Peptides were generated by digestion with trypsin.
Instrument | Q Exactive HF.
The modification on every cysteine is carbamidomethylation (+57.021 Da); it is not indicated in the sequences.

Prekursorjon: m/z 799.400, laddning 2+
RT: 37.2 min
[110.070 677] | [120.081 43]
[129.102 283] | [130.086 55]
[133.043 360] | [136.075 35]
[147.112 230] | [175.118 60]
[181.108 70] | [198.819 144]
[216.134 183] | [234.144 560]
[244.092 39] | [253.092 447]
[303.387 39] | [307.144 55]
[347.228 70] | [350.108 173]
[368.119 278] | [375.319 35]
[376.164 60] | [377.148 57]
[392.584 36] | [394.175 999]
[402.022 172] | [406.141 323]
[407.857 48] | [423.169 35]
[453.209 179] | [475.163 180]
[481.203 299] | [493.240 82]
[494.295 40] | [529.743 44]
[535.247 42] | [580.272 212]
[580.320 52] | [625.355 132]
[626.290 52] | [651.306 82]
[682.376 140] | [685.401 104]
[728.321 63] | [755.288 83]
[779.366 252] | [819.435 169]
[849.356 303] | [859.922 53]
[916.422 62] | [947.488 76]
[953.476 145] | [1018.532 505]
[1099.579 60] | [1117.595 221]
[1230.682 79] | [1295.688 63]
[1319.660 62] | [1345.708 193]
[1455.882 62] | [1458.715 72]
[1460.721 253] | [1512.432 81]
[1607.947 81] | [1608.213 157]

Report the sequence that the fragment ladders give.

The uncharged mass of the precursor at m/z 799.400 (2+) is 1596.785 Da.

Start at 19.018 (water plus a proton) and follow the y series from the C-terminus:
y1 147.112: +128.094 = K
y2 234.144: +87.032 = S
y3 347.228: +113.084 = L/I
y4 494.295: +147.067 = F
y6 682.376: +188.081 = possibly G + M, or S + T (order not shown)
y7 819.435: +137.059 = H
y8 947.488: +128.053 = Q
y9 1018.532: +71.044 = A
y10 1117.595: +99.063 = V
y11 1230.682: +113.087 = L/I
y12 1345.708: +115.026 = D
y13 1460.721: +115.013 = D
Remaining mass between the last y ion and MH+: 137.07 = H

b ions in order from the N-terminus, measured from a proton (1.007):
b2 253.092: +252.085 = possibly D + H (order not shown)
b3 368.119: +115.027 = D
b4 481.203: +113.084 = L/I
b5 580.272: +99.069 = V
b6 651.306: +71.034 = A
b7 779.366: +128.060 = Q
b8 916.422: +137.056 = H

Reading, N- to C-terminus: HDDLVAQH<gap 188.081>FLSK (unresolved stretches are given as masses). Any L could be I.

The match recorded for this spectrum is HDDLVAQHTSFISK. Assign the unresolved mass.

- TS: calculated 188.080, observed 188.081
The peptide's calculated mass is 1596.790 Da.

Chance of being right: 99%
Assignments: 147.112 -> y1, 234.144 -> y2, 347.228 -> y3, 494.295 -> y4, 682.376 -> y6, 819.435 -> y7, 947.488 -> y8, 1018.532 -> y9, 1117.595 -> y10, 1230.682 -> y11, 1345.708 -> y12, 1460.721 -> y13, 253.092 -> b2, 368.119 -> b3, 481.203 -> b4, 580.272 -> b5, 651.306 -> b6, 779.366 -> b7, 916.422 -> b8, 626.290 -> b11 2+, 129.102 -> y1-H2O, 130.086 -> y1-NH3, 216.134 -> y2-H2O, 1099.579 -> y10-H2O, 350.108 -> b3-H2O, 453.209 -> a4, 110.070 -> Imm-H, 120.081 -> Imm-F